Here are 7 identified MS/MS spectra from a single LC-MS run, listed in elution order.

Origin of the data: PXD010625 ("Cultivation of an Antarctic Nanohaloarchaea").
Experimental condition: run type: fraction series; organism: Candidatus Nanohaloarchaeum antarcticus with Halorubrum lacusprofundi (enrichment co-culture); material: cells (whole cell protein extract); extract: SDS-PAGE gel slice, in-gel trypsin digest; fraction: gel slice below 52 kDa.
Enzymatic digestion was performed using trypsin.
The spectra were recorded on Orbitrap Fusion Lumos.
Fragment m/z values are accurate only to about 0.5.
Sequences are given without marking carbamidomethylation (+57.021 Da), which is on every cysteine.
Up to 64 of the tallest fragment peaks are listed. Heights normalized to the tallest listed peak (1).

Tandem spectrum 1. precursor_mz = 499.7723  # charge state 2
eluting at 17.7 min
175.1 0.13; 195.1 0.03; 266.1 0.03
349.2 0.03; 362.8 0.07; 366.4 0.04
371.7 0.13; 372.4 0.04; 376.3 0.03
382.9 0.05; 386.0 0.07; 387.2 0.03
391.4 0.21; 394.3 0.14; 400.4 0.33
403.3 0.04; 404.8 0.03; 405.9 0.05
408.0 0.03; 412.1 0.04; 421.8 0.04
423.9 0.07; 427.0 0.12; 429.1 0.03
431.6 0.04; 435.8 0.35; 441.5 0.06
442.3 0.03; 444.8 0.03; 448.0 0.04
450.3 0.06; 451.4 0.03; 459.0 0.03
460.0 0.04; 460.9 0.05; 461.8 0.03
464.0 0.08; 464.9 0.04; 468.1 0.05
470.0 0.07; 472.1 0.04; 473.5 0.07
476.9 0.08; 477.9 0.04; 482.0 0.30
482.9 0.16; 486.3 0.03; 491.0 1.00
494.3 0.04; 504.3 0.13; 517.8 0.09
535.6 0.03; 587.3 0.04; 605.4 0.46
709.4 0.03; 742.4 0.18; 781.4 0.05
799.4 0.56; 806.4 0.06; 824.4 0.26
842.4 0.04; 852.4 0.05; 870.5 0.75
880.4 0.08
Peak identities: 175.1 = y1; 403.3 = y3; 504.3 = y4; 605.4 = y5; 742.4 = y6; 371.7 = y6^2+; 799.4 = y7; 400.4 = y7^2+; 870.5 = y8; 435.8 = y8^2+; 394.3 = b4; 709.4 = b7; 824.4 = b8; 486.3 = y4-H2O; 587.3 = y5-H2O; 781.4 = y7-H2O; 391.4 = y7-H2O^2+; 852.4 = y8-H2O; 427.0 = y8-H2O^2+; 376.3 = b4-H2O; 806.4 = b8-H2O; 491.0 = prec-H2O^2+
Proposed sequence: KAGHTTIDR
Confidence: 0.99
Alternatives: none
Chemical formula: C41H71N15O14
Monoisotopic mass: 997.5305 Da
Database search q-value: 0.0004

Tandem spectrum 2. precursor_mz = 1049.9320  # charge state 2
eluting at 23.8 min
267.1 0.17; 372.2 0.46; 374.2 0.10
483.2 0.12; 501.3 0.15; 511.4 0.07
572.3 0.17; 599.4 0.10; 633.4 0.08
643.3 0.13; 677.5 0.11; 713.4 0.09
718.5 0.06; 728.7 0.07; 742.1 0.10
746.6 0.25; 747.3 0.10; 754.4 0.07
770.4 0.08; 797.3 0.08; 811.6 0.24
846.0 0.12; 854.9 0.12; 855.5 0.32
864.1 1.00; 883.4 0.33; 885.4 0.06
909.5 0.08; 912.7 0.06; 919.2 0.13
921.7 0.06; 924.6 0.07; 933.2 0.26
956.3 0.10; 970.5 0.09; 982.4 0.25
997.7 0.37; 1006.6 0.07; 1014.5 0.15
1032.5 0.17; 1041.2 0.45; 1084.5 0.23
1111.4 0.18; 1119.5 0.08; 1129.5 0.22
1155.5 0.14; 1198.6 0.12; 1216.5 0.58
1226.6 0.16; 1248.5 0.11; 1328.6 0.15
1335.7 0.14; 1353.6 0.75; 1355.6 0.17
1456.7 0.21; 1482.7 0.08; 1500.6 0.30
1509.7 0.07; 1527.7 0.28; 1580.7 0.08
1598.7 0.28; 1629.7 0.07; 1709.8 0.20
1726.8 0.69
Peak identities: 372.2 = y3; 501.3 = y4; 572.3 = y5; 643.3 = y6; 885.4 = y8; 1014.5 = y9; 1129.5 = y10; 1216.5 = y11; 1353.6 = y12; 677.5 = y12^2+; 1500.6 = y13; 1629.7 = y14; 1726.8 = y15; 864.1 = y15^2+; 921.7 = y16^2+; 599.4 = b6; 883.4 = b8; 970.5 = b9; 1328.6 = b12; 1456.7 = b13; 1527.7 = b14; 1598.7 = b15; 997.7 = b18^2+; 483.2 = y4-H2O; 754.4 = y7-NH3; 1111.4 = y10-H2O; 1198.6 = y11-H2O; 1482.7 = y13-H2O; 854.9 = y15-H2O^2+; 1509.7 = b14-H2O; 1580.7 = b15-H2O; 1709.8 = b16-H2O; 718.5 = a7; 1041.2 = prec-H2O^2+
Proposed sequence: IGSDPEFHSDENQAAEHES
Confidence: 0.99
Alternatives: none
Chemical formula: C86H123N25O37
Monoisotopic mass: 2097.8512 Da
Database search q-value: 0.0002

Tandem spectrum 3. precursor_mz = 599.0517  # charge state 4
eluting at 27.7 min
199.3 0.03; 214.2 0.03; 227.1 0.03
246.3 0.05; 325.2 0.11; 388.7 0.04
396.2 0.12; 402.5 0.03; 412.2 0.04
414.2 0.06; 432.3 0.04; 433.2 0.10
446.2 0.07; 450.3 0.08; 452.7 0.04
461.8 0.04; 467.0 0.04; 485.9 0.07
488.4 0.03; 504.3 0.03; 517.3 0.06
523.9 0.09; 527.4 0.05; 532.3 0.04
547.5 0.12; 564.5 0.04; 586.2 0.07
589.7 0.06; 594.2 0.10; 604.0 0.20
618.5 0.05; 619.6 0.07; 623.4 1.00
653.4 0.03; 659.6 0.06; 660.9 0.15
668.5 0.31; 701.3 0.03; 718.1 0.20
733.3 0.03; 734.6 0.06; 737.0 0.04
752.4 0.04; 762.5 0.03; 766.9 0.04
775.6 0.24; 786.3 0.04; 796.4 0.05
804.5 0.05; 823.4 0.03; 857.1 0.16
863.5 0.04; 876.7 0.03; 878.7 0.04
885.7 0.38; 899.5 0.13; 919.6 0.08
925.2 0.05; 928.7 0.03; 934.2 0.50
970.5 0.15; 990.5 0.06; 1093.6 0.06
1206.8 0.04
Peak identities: 488.4 = y4; 762.5 = y6; 863.5 = y7; 1093.6 = y9; 547.5 = y9^2+; 1206.8 = y10; 604.0 = y10^2+; 668.5 = y11^2+; 718.1 = y12^2+; 775.6 = y13^2+; 857.1 = y14^2+; 885.7 = y15^2+; 934.2 = y16^2+; 623.4 = y16^3+; 990.5 = y17^2+; 660.9 = y17^3+; 414.2 = b5; 527.4 = b6; 594.2 = b12^2+; 325.2 = b4-H2O; 396.2 = b5-H2O
Proposed sequence: EAAAALPGYDVELTETHHNAKR
Confidence: 0.99
Alternatives: none
Chemical formula: C103H161N31O35
Monoisotopic mass: 2392.1771 Da
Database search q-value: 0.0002

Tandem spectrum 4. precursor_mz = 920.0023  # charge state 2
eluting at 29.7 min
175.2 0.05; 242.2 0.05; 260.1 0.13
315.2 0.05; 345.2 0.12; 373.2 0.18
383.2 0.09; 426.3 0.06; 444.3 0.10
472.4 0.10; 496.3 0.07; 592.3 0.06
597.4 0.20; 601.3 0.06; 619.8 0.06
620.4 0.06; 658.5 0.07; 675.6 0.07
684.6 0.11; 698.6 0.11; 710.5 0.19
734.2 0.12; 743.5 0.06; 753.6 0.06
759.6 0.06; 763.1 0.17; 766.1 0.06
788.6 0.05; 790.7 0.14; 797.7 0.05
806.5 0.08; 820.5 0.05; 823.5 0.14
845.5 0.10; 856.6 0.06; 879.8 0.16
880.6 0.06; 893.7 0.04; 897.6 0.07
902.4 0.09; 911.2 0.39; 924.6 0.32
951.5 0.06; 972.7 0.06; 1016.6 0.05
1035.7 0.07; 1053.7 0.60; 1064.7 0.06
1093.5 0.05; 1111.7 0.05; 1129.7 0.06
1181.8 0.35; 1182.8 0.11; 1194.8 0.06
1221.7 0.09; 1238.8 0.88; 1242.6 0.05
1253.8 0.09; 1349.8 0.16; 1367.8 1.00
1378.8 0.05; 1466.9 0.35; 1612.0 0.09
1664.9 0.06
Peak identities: 175.2 = y1; 383.2 = y3; 496.3 = y4; 597.4 = y5; 710.5 = y6; 823.5 = y7; 924.6 = y8; 1053.7 = y9; 1181.8 = y10; 1238.8 = y11; 1367.8 = y12; 684.6 = y12^2+; 1466.9 = y13; 734.2 = y13^2+; 790.7 = y14^2+; 260.1 = b3; 373.2 = b4; 472.4 = b5; 601.3 = b6; 658.5 = b7; 1016.6 = b10; 1129.7 = b11; 1242.6 = b12; 797.7 = b15^2+; 1664.9 = b16; 806.5 = y7-NH3; 1035.7 = y9-H2O; 1221.7 = y11-NH3; 1349.8 = y12-H2O; 675.6 = y12-H2O^2+; 242.2 = b3-H2O; 1111.7 = b11-H2O; 345.2 = a4; 444.3 = a5; 911.2 = prec-H2O^2+; 1182.8 = y10 13C
Proposed sequence: GSDLVEGKETLITLHAR
Confidence: 0.99
Alternatives: none
Chemical formula: C79H135N23O27
Monoisotopic mass: 1837.9898 Da
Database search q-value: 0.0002

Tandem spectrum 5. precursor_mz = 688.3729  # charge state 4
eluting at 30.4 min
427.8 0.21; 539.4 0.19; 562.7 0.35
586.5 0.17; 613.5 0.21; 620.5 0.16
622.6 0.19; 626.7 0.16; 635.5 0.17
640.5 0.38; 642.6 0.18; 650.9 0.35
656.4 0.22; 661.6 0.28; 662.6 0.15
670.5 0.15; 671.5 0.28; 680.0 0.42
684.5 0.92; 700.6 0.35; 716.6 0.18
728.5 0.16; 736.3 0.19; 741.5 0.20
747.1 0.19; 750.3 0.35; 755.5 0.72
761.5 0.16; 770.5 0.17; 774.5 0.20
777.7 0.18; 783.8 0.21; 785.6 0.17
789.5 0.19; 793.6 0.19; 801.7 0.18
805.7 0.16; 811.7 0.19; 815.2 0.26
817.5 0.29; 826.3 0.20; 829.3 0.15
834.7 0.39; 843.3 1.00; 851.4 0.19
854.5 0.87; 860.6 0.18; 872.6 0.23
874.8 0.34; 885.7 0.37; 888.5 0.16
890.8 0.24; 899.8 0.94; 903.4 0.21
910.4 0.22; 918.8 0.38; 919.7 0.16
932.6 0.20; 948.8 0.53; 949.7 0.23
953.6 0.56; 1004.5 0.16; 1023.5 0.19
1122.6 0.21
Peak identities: 539.4 = y4; 640.5 = y5; 755.5 = y6; 854.5 = y7; 953.6 = y8; 613.5 = b6; 650.9 = b12^2+; 700.6 = b13^2+; 750.3 = b14^2+; 843.3 = b16^2+; 899.8 = b17^2+; 805.7 = b15-H2O^2+; 427.8 = b8^2+ or y7^2+; 948.8 = y17^2+ or b18^2+
Proposed sequence: KTANVVLQHGHDVVEGIVVDTHVQR
Confidence: 0.99
Alternatives: none
Chemical formula: C119H196N38O37
Monoisotopic mass: 2749.4624 Da
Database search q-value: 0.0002

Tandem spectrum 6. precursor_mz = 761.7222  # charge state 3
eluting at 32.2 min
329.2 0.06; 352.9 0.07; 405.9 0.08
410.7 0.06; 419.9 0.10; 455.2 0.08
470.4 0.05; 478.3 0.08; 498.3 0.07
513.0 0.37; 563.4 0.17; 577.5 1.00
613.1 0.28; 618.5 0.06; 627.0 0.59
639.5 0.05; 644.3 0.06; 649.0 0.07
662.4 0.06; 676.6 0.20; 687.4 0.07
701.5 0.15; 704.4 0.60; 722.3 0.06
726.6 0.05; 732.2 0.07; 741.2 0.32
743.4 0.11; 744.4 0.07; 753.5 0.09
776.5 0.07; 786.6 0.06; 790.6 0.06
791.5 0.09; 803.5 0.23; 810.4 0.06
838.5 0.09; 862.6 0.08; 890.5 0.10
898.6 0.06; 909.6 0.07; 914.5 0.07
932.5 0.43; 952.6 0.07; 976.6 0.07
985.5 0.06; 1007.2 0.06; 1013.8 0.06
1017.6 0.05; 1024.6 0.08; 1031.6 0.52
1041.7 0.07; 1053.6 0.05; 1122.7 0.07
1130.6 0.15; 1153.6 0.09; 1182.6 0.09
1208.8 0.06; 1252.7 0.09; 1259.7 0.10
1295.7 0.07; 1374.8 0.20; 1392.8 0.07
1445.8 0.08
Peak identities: 478.3 = y4; 704.4 = y6; 352.9 = y6^2+; 803.5 = y7; 932.5 = y8; 1031.6 = y9; 1130.6 = y10; 1259.7 = y11; 1374.8 = y12; 1445.8 = y13; 701.5 = b6; 838.5 = b7; 419.9 = b7^2+; 909.6 = b8; 455.2 = b8^2+; 1024.6 = b9; 513.0 = b9^2+; 1153.6 = b10; 577.5 = b10^2+; 1252.7 = b11; 627.0 = b11^2+; 676.6 = b12^2+; 741.2 = b13^2+; 790.6 = b14^2+; 687.4 = y6-NH3; 914.5 = y8-H2O
Proposed sequence: TRVWASHADEVVEVPEGFVR
Confidence: 0.99
Alternatives: none
Chemical formula: C102H155N29O31
Monoisotopic mass: 2282.1444 Da
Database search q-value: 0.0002

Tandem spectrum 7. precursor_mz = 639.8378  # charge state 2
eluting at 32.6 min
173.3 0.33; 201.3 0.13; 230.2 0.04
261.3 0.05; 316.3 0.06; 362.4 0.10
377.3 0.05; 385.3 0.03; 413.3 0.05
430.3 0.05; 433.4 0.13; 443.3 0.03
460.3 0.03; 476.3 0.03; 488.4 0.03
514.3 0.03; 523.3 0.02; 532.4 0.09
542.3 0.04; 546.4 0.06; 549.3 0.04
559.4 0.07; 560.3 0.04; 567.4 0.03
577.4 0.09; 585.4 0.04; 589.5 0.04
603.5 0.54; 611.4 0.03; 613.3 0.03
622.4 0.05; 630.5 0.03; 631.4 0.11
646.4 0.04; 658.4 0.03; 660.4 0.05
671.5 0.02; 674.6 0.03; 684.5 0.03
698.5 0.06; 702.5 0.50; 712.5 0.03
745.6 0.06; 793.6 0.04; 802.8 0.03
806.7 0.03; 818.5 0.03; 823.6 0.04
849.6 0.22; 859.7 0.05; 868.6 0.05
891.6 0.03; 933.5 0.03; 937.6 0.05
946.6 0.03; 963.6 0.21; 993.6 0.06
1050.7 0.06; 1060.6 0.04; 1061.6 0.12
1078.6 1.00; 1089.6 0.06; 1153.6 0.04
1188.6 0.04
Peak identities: 261.3 = y3; 362.4 = y4; 433.4 = y5; 546.4 = y6; 603.5 = y7; 702.5 = y8; 849.6 = y9; 963.6 = y10; 1078.6 = y11; 589.5 = y12^2+; 201.3 = b2; 316.3 = b3; 430.3 = b4; 577.4 = b5; 585.4 = y7-H2O; 684.5 = y8-H2O; 946.6 = y10-NH3; 1060.6 = y11-H2O; 1061.6 = y11-NH3; 413.3 = b4-NH3; 559.4 = b5-H2O; 658.4 = b6-H2O; 173.3 = a2; 549.3 = a5
Proposed sequence: TVDNFVGLATGGK
Confidence: 0.99
Alternatives: none
Chemical formula: C56H91N15O19
Monoisotopic mass: 1277.6616 Da
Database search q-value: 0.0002